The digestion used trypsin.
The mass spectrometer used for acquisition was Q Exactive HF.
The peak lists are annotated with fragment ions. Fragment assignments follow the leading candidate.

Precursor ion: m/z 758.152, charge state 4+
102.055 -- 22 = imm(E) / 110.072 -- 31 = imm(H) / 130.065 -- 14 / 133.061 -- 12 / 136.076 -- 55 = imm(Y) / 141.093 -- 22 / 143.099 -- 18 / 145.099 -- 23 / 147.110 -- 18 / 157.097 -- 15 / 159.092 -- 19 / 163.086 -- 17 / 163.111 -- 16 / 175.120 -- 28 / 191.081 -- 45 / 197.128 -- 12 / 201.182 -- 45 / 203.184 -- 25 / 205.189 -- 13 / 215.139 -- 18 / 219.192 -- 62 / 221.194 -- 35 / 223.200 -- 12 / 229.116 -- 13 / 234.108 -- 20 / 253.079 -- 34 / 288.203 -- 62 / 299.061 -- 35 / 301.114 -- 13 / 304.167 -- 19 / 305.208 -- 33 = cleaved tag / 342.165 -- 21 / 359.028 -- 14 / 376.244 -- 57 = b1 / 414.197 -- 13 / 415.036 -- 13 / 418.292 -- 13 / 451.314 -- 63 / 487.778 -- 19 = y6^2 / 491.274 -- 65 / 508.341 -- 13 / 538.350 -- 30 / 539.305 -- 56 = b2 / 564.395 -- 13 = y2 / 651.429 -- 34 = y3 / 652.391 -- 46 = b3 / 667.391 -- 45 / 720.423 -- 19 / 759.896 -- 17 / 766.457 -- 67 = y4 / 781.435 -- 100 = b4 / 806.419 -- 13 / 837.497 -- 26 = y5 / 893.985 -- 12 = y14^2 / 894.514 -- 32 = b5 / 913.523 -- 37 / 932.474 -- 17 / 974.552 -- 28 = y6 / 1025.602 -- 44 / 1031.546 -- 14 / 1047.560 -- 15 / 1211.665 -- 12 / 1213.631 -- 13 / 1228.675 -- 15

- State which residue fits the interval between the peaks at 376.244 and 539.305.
  The separation is 163.061, consistent with tyrosine (Y) at residue mass 163.063.

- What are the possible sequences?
  (+304.21)-AYIEITTM(+15.99)EDDGVLAIHAN(+0.98)SK(+304.21)L (prob. 98%)

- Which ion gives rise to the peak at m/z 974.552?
  The annotation at m/z 974.552 is y6, which stands for the last 6 residues (HANSKL), charge 1+.

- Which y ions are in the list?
  y2, y3, y4, y5, y6 and y14.

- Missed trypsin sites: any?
  1 (after K21).

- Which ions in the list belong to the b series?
  b1, b2, b3, b4 and b5.